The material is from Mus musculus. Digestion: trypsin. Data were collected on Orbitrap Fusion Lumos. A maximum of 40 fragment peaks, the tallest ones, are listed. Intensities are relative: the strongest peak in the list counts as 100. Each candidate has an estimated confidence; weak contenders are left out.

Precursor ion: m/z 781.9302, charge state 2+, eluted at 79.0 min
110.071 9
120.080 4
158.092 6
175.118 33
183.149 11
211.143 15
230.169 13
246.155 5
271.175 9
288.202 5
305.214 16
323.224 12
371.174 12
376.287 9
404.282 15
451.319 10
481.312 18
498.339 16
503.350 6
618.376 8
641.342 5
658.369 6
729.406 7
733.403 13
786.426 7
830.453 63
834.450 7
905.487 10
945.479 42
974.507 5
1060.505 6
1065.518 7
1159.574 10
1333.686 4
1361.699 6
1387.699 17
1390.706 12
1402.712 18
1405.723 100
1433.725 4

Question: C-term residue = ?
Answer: R (arginine).

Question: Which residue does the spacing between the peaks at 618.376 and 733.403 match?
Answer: The interval measures 115.027 and matches aspartate (D), residue mass 115.027.

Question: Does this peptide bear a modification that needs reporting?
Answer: Yes, record a TMTpro tag on the N-terminus and carbamidomethylation on C7.

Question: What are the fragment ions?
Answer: 830.45 y7, 945.48 y8, 175.12 y1, 481.31 y4-NH3, 498.34 y4, 305.21 whole tag, 404.28 b1, 211.14 int. PL, 733.40 b4, 371.17 int. C[Carbamidomethyl]PL, 183.15 int. PL-CO, 905.49 b6, 1159.57 y10, 271.18 y2-NH3, 376.29 a1, 618.38 b3, 1065.52 b7, 729.41 y6, 834.45 b5, 1060.51 y9, 658.37 y5, 503.35 b2, 158.09 y1-NH3, 641.34 y5-NH3, 288.20 y2

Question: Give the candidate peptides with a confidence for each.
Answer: [TMTpro]-VVDDTAC[Carbamidomethyl]PLLR
How sure: 99%

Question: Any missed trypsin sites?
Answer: Count: 0.

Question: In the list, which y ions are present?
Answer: y1, y2, y4, y5, y6, y7, y8, y9 and y10.

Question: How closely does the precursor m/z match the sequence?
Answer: The expected m/z is 781.9302, making the error 0.0 ppm.